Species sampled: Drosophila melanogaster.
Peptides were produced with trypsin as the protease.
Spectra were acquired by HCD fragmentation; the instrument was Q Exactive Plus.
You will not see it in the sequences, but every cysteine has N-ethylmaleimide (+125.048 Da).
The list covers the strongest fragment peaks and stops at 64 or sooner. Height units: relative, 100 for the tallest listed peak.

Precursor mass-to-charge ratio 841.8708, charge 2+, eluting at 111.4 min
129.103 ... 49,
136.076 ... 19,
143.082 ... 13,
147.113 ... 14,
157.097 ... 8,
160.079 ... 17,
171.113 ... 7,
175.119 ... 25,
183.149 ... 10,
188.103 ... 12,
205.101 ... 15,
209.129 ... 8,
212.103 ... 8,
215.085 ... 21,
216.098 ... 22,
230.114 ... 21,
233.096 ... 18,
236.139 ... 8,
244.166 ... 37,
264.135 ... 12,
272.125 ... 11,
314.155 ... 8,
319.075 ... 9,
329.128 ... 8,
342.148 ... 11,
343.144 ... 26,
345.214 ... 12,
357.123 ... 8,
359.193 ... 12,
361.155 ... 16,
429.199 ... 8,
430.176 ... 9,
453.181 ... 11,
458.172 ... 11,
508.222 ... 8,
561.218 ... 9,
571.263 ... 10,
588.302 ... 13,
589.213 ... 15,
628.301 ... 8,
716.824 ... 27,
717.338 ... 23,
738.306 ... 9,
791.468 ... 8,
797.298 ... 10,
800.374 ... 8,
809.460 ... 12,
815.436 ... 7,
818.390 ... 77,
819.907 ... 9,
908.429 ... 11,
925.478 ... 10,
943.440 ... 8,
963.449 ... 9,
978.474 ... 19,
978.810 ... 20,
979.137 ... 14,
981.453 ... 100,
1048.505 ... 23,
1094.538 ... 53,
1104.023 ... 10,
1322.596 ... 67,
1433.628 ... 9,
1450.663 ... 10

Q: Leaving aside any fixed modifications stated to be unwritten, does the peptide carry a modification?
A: No, none.

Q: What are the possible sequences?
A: MTQCLYTEENTPK [99%]

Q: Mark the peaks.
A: 129.103 y1-H2O, 136.076 immonium Y, 147.113 y1, 188.103 internal-NT-CO, 205.101 a2, 212.103 internal-TQ-H2O, 215.085 b2-H2O, 216.098 internal-NT, 230.114 internal-TQ, 233.096 b2, 244.166 y2, 314.155 internal-CL-CO, 329.128 internal-QC-CO, 342.148 internal-CL, 343.144 b3-H2O, 345.214 y3, 357.123 internal-QC, 361.155 b3, 458.172 internal-TQC, 561.218 a4, 588.302 y5, 589.213 b4, 716.824 y11-H2O 2+, 717.338 y6, 800.374 y7-H2O, 818.390 y7, 963.449 y8-H2O, 981.453 y8, 1094.538 y9, 1322.596 y10, 1433.628 y11-NH3, 1450.663 y11

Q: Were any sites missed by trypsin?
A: None present.

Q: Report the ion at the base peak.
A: At m/z 981.453: y8, corresponding to the last 8 residues (YTEENTPK), charge 1+.

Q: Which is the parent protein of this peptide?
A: Phosphoribosylformylglycinamidine synthase (Pfas, P35421), residues 149 to 161.